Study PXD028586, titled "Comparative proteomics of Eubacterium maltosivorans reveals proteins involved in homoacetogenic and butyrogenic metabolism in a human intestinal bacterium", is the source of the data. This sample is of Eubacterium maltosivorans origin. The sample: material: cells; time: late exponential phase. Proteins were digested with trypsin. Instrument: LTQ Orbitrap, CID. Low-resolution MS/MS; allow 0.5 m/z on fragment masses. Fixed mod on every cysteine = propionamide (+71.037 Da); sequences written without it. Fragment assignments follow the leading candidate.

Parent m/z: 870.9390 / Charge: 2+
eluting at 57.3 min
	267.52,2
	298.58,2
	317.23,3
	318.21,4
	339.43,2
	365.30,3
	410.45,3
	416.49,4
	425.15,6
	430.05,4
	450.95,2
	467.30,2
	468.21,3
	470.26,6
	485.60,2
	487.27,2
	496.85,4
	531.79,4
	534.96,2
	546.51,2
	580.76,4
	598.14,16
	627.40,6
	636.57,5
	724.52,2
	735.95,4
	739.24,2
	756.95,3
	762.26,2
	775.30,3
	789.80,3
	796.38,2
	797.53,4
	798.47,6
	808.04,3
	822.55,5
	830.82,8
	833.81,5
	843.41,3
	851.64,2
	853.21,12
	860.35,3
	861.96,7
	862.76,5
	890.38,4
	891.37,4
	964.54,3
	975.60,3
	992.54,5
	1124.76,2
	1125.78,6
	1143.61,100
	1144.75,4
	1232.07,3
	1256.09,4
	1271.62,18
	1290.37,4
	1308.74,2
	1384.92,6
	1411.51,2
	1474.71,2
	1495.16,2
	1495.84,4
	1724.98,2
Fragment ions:
| m/z | ion |
|---|---|
| 1143.61 | y11 |
| 1271.62 | y12 |
| 598.14 | b6 |
| 861.96 | prec-H2O^2 |
| 1384.92 | y13 |
| 470.26 | b5 |
| 636.57 | y12^2 |
| 992.54 | b10-H2O |
| 1144.75 | y11 iso1 |
| 756.95 | y15^2 |
| 317.23 | y3 |
| 843.41 | y8-NH3 |
| 860.35 | y8 |
| 975.60 | y9 |
| 1308.74 | b13-NH3 |
Peptide call: IDAGLQPADEDTVVAAR
ID confidence: secure
Modifications: none
Elemental formula: C73H121N21O28
Share of listed intensity explained: 51%
Backbone bonds with an ion: 7 of 16
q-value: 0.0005
Species: Eubacterium maltosivorans
Neutral mass: 1739.863 Da
Residues whose order the peaks leave open: I1-D2, A3-G4, P7-A8, E10-V14, A15-R17